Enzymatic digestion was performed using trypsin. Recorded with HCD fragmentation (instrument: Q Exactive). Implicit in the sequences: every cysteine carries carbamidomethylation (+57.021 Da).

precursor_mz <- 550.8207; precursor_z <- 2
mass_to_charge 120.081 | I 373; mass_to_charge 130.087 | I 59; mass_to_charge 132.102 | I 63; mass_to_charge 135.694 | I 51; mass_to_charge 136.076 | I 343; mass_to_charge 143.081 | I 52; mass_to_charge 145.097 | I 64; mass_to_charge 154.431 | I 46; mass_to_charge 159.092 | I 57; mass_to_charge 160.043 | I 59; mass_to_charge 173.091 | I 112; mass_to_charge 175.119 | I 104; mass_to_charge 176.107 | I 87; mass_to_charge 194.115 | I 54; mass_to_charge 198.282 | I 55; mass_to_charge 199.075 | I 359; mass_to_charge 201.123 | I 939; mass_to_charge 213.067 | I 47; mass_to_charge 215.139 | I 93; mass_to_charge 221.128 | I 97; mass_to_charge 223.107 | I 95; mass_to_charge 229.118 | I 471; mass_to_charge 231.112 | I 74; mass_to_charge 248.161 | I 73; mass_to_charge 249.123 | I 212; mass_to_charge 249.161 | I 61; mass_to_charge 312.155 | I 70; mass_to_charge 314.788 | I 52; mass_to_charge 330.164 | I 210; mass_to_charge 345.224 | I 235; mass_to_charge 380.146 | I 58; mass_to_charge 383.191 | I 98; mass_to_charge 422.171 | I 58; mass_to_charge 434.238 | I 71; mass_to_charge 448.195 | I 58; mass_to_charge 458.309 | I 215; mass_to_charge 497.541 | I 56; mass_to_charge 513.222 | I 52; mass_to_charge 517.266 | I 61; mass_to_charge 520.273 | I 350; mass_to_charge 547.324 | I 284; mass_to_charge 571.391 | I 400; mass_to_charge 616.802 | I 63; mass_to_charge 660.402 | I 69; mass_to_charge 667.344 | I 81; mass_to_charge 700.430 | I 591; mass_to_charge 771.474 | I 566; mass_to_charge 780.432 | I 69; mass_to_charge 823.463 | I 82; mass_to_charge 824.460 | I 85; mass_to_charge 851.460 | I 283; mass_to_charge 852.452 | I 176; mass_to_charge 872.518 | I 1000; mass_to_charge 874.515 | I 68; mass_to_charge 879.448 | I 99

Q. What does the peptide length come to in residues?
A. Number of residues: 10.

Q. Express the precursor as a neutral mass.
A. From (m/z − 1.00728) × 2 we get 1099.627 Da.

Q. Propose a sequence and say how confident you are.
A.
1. DITAEILAVR	almost certain

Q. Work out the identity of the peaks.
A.
145.097,internal-TA-CO
173.091,internal-TA
175.119,y1
201.123,a2
215.139,internal-IT
229.118,b2
312.155,b3-H2O
330.164,b3
345.224,y3
383.191,b4-H2O
458.309,y4
571.391,y5
700.430,y6
771.474,y7
872.518,y8

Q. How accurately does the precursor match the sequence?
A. Using the theoretical m/z of 550.8191, one obtains an error of +2.8 ppm.

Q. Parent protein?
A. BPI fold-containing family A member 1 (BPIFA1, Q9NP55), residues 158 to 167.